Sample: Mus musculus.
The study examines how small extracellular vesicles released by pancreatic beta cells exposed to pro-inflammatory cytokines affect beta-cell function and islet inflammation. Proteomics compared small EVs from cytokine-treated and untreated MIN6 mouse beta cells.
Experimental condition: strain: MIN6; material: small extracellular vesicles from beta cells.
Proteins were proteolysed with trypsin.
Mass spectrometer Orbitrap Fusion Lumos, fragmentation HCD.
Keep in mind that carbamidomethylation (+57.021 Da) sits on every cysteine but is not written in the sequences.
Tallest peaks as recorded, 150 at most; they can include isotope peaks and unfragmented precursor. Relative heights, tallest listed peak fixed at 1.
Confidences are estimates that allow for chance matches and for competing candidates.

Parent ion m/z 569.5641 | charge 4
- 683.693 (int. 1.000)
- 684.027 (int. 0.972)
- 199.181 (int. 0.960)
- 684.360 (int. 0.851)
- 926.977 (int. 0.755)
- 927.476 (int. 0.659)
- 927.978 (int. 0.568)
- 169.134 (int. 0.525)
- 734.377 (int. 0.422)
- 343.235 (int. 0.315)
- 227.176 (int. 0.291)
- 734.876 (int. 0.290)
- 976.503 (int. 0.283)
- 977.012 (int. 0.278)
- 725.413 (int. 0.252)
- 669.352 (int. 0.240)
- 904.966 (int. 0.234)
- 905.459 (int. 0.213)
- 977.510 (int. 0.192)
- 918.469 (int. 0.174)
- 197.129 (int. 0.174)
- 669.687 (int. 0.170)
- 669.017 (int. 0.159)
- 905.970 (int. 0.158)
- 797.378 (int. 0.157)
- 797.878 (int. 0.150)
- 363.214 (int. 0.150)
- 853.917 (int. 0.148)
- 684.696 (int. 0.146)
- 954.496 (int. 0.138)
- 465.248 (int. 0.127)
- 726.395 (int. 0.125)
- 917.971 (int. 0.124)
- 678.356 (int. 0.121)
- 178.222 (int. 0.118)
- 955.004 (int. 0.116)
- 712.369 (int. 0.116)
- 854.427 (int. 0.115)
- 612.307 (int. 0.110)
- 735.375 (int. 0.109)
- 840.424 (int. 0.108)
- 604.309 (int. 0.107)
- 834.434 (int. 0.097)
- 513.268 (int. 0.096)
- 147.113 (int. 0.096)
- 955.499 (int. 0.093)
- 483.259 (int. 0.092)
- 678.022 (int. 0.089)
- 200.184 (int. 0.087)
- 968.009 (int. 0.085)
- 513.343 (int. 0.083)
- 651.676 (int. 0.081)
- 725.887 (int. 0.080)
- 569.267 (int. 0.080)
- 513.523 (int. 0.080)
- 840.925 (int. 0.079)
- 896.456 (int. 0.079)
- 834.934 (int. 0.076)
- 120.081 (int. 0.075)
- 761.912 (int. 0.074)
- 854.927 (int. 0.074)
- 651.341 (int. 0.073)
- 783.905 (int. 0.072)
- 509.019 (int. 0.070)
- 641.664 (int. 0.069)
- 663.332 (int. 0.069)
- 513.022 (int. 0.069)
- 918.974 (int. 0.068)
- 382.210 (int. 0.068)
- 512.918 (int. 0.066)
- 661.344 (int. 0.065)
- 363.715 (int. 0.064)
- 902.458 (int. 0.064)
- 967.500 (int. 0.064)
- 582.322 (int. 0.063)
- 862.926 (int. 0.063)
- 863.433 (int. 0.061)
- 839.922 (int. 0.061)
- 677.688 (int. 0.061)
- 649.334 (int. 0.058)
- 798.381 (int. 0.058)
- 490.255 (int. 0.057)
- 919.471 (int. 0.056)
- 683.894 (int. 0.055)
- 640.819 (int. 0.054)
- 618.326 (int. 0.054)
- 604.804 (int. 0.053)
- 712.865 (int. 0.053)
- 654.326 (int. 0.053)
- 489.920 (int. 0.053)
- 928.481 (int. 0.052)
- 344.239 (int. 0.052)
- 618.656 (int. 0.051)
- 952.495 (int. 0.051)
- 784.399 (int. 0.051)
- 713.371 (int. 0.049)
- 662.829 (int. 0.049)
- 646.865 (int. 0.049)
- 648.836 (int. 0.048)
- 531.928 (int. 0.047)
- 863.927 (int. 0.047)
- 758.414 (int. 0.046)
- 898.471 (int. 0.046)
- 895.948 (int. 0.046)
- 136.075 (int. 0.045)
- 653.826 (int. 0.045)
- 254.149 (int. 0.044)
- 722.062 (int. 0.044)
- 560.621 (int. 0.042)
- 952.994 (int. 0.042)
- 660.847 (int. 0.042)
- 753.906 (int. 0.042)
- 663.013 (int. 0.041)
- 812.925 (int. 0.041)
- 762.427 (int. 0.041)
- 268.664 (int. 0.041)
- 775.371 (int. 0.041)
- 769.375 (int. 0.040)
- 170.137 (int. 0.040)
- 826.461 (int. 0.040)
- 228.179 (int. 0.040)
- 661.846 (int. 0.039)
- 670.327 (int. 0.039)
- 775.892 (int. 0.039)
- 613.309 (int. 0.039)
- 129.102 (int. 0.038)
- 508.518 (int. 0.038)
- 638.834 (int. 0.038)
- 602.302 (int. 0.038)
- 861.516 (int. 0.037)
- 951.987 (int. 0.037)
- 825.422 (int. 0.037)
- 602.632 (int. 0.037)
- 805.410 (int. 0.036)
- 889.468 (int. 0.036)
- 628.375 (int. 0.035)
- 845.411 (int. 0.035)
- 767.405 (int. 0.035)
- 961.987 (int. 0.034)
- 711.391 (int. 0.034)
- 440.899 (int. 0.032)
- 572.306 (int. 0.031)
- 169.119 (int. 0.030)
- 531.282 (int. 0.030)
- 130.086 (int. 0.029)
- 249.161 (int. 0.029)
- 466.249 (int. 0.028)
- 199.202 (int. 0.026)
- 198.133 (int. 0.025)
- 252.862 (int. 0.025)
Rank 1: LLPVGQTVFITIETPDGIPVK + a calcium ion in place of two protons (+37.947 Da) (site open)
Match confidence: probable
Not ruled out: none found
Observed mass: 2274.227 Da
Fragment ions: 120.081 -> immonium F, 129.102 -> y(1)-18, 130.086 -> y(1)-17, 147.113 -> y(1), 169.134 -> int PV-28, 170.137 -> int PV-28 M+1, 197.129 -> int PV, 198.133 -> int PV M+1, 199.181 -> a(2), 200.184 -> a(2) M+1, 227.176 -> b(2), 228.179 -> b(2) M+1, 254.149 -> int PVG, 343.235 -> y(3), 344.239 -> y(3) M+1, 363.214 -> y(7)^2, 363.715 -> y(7)^2 M+1, 382.210 -> int PVGQ, 483.259 -> int PVGQT, 513.022 -> y(19)^4, 513.268 -> y(19)^4 M+1, 513.343 -> y(5), 513.523 -> y(19)^4 M+2, 604.309 -> y(11)^2, 628.375 -> y(6), 660.847 -> y(12)^2, 661.344 -> y(12)^2 M+1, 661.846 -> y(12)^2 M+2, 725.413 -> y(7), 734.377 -> y(13)^2, 734.876 -> y(13)^2 M+1, 735.375 -> y(13)^2 M+2, 783.905 -> y(14)^2, 825.422 -> y(15)-18^2, 826.461 -> y(8), 834.434 -> y(15)^2, 834.934 -> y(15)^2 M+1, 889.468 -> y(16)-18^2, 898.471 -> y(16)^2, 917.971 -> y(17)-18^2, 918.469 -> y(17)-17^2, 918.974 -> y(17)-17^2 M+1, 919.471 -> y(17)-17^2 M+2, 926.977 -> y(17)^2, 927.476 -> y(17)^2 M+1, 927.978 -> y(17)^2 M+2, 928.481 -> y(17)^2 M+3, 967.500 -> y(18)-18^2, 968.009 -> y(18)-17^2, 976.503 -> y(18)^2, 977.012 -> y(18)^2 M+1, 977.510 -> y(18)^2 M+2